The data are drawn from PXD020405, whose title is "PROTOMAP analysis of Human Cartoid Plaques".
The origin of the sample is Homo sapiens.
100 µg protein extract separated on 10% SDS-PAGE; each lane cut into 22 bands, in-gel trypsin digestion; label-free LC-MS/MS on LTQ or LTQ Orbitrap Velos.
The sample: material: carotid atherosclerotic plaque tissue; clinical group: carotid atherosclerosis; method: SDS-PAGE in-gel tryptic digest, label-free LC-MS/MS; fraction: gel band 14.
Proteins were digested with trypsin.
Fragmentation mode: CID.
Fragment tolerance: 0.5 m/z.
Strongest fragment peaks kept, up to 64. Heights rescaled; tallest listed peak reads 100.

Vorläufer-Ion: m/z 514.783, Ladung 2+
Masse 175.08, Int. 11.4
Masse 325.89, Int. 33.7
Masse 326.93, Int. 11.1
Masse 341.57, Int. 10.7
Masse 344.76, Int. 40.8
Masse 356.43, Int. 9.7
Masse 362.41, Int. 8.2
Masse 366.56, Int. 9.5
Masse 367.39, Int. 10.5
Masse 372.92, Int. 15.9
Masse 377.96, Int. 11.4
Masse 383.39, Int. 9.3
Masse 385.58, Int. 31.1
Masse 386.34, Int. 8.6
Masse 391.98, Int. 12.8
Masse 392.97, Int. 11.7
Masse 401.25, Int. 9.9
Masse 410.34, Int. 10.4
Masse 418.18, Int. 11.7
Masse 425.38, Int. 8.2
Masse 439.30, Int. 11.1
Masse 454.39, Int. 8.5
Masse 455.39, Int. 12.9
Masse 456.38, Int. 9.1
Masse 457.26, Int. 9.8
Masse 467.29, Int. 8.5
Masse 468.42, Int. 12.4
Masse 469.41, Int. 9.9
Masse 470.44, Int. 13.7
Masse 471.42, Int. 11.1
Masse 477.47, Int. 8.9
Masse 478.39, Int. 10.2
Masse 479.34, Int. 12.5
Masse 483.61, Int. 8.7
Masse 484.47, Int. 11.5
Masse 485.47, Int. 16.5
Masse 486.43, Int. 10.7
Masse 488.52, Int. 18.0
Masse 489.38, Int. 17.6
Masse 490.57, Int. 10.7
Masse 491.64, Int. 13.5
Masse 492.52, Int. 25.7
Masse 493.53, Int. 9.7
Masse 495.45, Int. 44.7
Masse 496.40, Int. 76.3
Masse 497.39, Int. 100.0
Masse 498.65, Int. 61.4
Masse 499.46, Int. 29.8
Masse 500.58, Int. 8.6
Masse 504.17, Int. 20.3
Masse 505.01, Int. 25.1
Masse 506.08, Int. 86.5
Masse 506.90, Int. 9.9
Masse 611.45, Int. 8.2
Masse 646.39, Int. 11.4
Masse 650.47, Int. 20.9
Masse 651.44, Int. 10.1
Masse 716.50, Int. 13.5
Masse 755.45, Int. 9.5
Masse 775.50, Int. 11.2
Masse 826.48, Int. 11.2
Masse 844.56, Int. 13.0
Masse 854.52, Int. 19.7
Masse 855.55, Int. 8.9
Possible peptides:
  [Formyl]-RQGGLAGSVR, probability 80%
  anything else, probability 20%
Precursor neutral mass: 1027.551 Da
Ion assignments:
ion	m/z
y1+	175.08
y4-NH3+	401.25
b4-NH3+	410.34
y4+	418.18
prec-H2O++	506.08
b6+	611.45
b7-H2O+	650.47
y8+	716.50
b8+	755.45
y9+	844.56
b9+	854.52
b9+ iso1	855.55